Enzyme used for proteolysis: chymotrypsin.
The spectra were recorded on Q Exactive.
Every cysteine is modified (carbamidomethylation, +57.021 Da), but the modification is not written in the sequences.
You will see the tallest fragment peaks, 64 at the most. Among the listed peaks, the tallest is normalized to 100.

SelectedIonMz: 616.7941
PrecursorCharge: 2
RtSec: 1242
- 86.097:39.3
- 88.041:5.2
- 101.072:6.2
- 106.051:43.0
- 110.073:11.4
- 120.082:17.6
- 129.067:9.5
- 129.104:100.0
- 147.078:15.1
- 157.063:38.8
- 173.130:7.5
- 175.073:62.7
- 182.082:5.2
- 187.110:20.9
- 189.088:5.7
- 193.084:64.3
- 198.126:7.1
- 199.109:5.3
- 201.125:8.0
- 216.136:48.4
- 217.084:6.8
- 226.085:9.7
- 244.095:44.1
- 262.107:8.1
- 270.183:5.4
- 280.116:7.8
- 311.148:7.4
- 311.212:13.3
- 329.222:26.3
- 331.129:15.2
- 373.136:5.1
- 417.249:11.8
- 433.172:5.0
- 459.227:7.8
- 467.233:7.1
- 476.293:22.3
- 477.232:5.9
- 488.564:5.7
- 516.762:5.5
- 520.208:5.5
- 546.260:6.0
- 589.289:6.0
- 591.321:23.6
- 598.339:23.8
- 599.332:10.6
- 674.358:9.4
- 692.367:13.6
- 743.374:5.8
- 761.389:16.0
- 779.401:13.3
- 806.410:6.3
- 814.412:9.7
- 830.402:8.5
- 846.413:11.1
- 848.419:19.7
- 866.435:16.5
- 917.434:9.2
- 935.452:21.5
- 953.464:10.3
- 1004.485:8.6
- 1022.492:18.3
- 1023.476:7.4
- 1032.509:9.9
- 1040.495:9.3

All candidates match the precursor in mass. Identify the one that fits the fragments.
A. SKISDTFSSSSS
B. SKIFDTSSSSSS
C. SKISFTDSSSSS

Candidate B.

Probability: 0.99
Matched peaks:
| m/z | ion |
|---|---|
| 106.051 | y1 |
| 193.084 | y2 |
| 280.116 | y3 |
| 216.136 | b2 |
| 329.222 | b3 |
| 476.293 | b4 |
| 591.321 | b5 |
| 692.367 | b6 |
| 779.401 | b7 |
| 866.435 | b8 |
| 953.464 | b9 |
| 477.232 | b9²⁺ |
| 1040.495 | b10 |
| 88.041 | y1-H2O |
| 175.073 | y2-H2O |
| 262.107 | y3-H2O |
| 198.126 | b2-H2O |
| 199.109 | b2-NH3 |
| 311.212 | b3-H2O |
| 674.358 | b6-H2O |
| 761.389 | b7-H2O |
| 848.419 | b8-H2O |
| 935.452 | b9-H2O |
| 1022.492 | b10-H2O |
| 1023.476 | b10-NH3 |
| 189.088 | int. TS |
| 217.084 | int. DT |
| 86.097 | imm. L/I |
| 120.082 | imm. F |